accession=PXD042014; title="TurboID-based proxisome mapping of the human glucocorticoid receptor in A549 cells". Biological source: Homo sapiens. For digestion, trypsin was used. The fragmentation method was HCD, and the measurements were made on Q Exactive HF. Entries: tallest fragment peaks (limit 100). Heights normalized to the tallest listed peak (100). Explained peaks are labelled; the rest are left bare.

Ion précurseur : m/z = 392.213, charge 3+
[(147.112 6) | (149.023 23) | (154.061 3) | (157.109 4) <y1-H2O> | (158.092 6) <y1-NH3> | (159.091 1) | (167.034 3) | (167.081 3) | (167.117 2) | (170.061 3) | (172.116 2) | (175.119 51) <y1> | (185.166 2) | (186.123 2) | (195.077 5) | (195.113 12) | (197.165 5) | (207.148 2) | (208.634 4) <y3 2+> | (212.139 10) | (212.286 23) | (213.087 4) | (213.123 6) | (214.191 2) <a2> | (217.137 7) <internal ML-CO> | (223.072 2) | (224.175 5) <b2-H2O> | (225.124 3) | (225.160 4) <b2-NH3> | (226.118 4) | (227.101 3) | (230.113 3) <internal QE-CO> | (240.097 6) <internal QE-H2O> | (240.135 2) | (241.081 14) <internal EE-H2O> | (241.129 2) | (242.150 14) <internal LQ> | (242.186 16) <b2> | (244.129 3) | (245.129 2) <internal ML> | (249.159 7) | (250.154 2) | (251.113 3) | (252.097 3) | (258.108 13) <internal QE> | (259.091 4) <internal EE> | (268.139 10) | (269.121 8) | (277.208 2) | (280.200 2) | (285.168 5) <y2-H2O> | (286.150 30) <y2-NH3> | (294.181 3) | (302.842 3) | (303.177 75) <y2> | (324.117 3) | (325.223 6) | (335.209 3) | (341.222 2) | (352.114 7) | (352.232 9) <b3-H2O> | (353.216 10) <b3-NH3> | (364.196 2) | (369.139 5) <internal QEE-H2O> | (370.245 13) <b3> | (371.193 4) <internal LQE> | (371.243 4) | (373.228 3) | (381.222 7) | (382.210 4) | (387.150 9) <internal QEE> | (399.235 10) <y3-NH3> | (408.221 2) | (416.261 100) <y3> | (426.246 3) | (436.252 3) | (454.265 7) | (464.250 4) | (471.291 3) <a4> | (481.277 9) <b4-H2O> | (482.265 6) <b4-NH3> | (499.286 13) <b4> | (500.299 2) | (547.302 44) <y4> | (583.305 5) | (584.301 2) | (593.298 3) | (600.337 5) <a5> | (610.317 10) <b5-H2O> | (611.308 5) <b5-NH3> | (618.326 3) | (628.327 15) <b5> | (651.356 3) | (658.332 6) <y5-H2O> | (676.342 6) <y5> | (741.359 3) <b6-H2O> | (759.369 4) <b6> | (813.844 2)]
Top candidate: KLQEEMLQR, confident
Mods: none; Chemical formula: C49H87N15O16S; Intensity explained: 68%; Species: Homo sapiens; Observed mass: 1173.617 Da; Order not shown by the fragments: K1-L2